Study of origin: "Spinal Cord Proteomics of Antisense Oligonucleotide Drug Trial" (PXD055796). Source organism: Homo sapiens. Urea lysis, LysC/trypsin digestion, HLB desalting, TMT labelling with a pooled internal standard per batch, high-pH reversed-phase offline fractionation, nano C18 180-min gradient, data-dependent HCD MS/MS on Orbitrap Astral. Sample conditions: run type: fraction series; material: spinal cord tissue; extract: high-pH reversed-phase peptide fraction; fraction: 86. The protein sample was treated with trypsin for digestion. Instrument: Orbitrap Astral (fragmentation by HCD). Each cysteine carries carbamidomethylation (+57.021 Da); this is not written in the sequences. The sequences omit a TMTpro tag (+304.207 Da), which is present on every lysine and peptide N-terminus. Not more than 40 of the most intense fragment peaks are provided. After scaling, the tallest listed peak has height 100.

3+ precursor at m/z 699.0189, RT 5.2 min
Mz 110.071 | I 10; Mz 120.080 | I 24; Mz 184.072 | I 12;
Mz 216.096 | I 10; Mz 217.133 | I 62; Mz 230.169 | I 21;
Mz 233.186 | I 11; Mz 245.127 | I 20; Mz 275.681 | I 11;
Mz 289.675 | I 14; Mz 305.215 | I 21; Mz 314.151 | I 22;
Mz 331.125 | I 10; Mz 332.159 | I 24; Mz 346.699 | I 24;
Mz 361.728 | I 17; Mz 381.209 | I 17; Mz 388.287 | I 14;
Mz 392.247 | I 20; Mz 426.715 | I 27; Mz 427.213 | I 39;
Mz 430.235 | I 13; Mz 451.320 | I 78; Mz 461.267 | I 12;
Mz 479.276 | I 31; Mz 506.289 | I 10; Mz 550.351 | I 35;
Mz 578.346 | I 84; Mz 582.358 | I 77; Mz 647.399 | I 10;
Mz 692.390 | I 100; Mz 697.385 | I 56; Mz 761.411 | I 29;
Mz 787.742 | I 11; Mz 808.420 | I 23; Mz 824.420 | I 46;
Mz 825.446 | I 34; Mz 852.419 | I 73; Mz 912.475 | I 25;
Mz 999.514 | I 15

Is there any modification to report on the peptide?
The answer is no.

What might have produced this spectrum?
  SSVNCPFSSQDMK	99%

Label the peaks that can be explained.
imm F 120.080; internal SQ 216.096; internal PF-CO 217.133; internal PF 245.127; intact tag 305.215; internal PFS-H2O 314.151; internal SQD 331.125; internal PFS 332.159; b1 392.247; y1 451.320; b2-H2O 461.267; b2 479.276; a3 550.351; b3 578.346; y2 582.358; b4 692.390; y3 697.385; y4-NH3 808.420; a5 824.420; y4 825.446; b5 852.419; y5 912.475; y6 999.514

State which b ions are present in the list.
b1, b2, b3, b4 and b5.

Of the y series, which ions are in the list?
y1, y2, y3, y4, y5 and y6.

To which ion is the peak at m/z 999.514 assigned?
Peak m/z 999.514 -> y6: the last 6 residues (SSQDMK), charge 1+.

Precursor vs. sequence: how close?
Calculated m/z 699.0196 implies an error of -1.1 ppm.